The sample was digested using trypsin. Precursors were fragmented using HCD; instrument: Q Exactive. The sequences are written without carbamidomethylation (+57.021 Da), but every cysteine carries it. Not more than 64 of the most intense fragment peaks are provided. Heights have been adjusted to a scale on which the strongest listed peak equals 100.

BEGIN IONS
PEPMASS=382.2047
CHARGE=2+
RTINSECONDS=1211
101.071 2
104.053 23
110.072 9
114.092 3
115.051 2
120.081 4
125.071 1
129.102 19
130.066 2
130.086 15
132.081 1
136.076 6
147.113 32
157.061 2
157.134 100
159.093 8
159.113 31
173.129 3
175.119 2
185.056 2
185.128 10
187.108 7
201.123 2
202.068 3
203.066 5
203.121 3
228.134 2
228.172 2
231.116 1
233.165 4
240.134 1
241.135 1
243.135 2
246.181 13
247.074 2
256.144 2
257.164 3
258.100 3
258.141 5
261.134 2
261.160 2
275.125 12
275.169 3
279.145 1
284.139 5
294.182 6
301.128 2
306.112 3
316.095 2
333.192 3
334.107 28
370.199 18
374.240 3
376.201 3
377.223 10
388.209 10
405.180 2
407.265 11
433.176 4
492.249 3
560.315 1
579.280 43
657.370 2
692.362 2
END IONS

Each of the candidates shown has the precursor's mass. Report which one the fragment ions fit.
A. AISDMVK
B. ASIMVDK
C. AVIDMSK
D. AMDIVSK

It's A: AISDMVK. Matching b and y ions: 7 for A, 3 for B, 2 for C and 2 for D.

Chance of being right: 0.99
What each peak is: imm(M) = 104.053, y1-H2O = 129.102, y1-NH3 = 130.086, y1 = 147.113, a2 = 157.134, int(IS-CO) = 173.129, int(SD-H2O) = 185.056, b2 = 185.128, int(IS) = 201.123, int(SD) = 203.066, int(MV-CO) = 203.121, y2-H2O = 228.172, int(MV) = 231.116, y2 = 246.181, int(DM) = 247.074, int(SDM-H2O) = 316.095, int(SDM) = 334.107, y3 = 377.223, int(SDMV) = 433.176, y4 = 492.249, y5 = 579.280, y6 = 692.362